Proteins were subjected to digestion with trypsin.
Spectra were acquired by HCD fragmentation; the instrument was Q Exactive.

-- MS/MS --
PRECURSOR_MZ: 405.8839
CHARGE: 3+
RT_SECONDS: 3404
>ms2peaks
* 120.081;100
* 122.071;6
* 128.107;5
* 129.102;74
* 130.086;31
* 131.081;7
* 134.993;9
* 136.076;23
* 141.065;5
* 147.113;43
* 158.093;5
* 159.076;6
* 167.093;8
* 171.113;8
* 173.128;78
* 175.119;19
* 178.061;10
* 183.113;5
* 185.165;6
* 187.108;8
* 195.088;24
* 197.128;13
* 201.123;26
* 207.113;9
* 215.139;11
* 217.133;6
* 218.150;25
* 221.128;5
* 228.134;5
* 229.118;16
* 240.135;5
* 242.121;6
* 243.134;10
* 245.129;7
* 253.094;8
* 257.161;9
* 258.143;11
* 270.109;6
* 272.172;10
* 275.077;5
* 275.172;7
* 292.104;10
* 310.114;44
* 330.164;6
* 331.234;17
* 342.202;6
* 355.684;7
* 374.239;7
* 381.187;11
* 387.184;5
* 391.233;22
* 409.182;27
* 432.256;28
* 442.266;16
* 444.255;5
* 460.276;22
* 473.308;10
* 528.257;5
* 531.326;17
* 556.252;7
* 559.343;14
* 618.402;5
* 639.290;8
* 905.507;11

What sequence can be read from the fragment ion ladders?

The precursor appears at m/z 405.8839 with charge 3+; its neutral mass is 1214.630 Da.

We read the y series from the C-terminus, starting from water plus a proton (19.018):
y1 147.113: +128.095 = K
y2 218.150: +71.037 = A
y3 331.234: +113.084 = L/I
y4 460.276: +129.042 = E
y5 559.343: +99.067 = V
MH+ minus the last y ion: 656.29 = a gap, not read here

b series from the N-terminal end, starting value H+ (1.007):
b2 195.088: +194.081 = a gap that may be G + H (this step gives no order)
b3 310.114: +115.026 = D
b4 409.182: +99.068 = V
b5 556.252: +147.070 = F

From b 556.252, y 559.343 and the neutral mass: 101.05 = T

These singly charged ions give only part of the sequence: [194.081]DVFTVELAK. Read L as L or I.

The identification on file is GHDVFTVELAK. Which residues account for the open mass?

The gap of 194.081 is GH, calculated 194.080.
Calculated mass 1214.630 Da; observed 1214.630 Da.

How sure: almost certain
Matched peaks: {"immonium F": 120.08, "y1-H2O": 129.10, "y1-NH3": 130.09, "y1": 147.11, "a2": 167.09, "b2": 195.09, "y2-NH3": 201.12, "int. EL-CO": 215.14, "y2": 218.15, "int. VE": 229.12, "int. EL": 243.13, "int. HD": 253.09, "b3-H2O": 292.10, "b3": 310.11, "int. TVE": 330.16, "y3": 331.23, "int. VEL": 342.20, "a4": 381.19, "b4": 409.18, "y4-H2O": 442.27, "y4": 460.28, "a5": 528.26, "b5": 556.25, "y5": 559.34, "b6-H2O": 639.29}